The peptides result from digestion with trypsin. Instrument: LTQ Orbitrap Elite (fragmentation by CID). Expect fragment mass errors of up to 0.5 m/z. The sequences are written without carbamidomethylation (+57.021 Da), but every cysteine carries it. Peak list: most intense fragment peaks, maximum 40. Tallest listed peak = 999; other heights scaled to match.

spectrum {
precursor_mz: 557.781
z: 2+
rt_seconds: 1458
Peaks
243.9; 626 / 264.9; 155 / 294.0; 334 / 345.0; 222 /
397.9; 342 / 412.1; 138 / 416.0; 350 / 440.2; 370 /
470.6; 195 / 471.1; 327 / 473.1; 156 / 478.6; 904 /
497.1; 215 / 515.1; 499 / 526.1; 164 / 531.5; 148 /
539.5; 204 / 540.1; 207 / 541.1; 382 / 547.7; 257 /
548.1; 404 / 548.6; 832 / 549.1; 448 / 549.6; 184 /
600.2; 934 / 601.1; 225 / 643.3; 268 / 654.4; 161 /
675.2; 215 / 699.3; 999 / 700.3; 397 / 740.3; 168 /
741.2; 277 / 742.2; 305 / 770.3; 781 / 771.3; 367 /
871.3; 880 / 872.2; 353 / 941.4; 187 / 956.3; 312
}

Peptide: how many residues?
11 residues.

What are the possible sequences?
SAGEAVCPVPK - 99%

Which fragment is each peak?
243.9 y2, 345.0 b4, 416.0 b5, 440.2 y4, 478.6 y9^2, 497.1 b6-H2O, 515.1 b6, 548.6 p-H2O^2, 600.2 y5, 601.1 y5 M+1, 675.2 b7, 699.3 y6, 700.3 y6 M+1, 770.3 y7, 771.3 y7 M+1, 871.3 b9, 872.2 b9 M+1, 956.3 y9

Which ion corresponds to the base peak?
m/z 699.3 is assigned as y6, that is, the last 6 residues (VCPVPK), charge 1+.

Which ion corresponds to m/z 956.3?
Peak m/z 956.3 -> y9: the last 9 residues (GEAVCPVPK), charge 1+.